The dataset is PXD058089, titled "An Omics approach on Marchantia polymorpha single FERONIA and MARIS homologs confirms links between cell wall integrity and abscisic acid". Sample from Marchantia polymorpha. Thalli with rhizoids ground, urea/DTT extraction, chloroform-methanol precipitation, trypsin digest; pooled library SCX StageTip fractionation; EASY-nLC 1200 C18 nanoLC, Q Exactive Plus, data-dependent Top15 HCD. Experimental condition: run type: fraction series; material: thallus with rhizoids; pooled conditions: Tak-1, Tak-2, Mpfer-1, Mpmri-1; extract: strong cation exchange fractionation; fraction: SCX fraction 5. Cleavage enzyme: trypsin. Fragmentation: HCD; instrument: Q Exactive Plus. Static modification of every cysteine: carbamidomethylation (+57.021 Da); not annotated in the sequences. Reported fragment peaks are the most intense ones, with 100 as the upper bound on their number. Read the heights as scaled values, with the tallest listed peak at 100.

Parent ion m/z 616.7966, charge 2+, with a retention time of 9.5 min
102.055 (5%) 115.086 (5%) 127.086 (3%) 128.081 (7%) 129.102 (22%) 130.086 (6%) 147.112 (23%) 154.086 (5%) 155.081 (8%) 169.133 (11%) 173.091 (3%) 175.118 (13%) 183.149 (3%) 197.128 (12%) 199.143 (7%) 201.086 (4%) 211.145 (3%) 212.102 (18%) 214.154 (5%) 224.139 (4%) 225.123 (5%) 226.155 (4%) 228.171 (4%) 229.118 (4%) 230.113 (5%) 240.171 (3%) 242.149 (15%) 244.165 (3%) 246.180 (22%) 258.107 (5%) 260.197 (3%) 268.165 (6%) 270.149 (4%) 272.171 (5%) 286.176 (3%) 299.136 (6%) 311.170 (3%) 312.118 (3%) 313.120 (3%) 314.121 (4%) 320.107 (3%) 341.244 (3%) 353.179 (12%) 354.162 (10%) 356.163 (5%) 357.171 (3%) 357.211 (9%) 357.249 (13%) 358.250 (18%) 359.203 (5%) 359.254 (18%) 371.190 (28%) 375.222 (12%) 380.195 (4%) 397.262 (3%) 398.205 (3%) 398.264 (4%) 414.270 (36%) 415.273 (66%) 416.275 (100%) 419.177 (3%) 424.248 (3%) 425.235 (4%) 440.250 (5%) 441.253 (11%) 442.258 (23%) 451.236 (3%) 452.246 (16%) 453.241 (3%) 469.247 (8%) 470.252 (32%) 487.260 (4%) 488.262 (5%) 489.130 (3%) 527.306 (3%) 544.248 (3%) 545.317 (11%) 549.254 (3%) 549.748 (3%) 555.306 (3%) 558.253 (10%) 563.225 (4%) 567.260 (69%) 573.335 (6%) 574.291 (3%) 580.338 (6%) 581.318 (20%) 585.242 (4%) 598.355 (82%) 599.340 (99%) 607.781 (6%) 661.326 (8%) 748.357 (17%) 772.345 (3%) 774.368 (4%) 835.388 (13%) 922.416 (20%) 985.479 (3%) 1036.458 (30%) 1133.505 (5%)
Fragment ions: 175.118 is y1, 272.171 is y2, 359.203 is y3, 487.260 is y4, 574.291 is y5, 661.326 is y6, 748.357 is y7, 835.388 is y8, 922.416 is y9, 1036.458 is y10, 1133.505 is y11, 567.260 is y11++, 197.128 is b2, 311.170 is b3, 398.205 is b4, 469.247 is y4-H2O, 558.253 is y11-H2O++, 380.195 is b4-H2O, 169.133 is a2, 299.136 is int. PNS
Possible sequences:
* VPNSSSSSQSPR | 99%
Monoisotopic mass: 1231.5793 Da
Precursor mass error: -0.5 ppm
Explained intensity: 21%
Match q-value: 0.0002
Observed mass: 1231.579 Da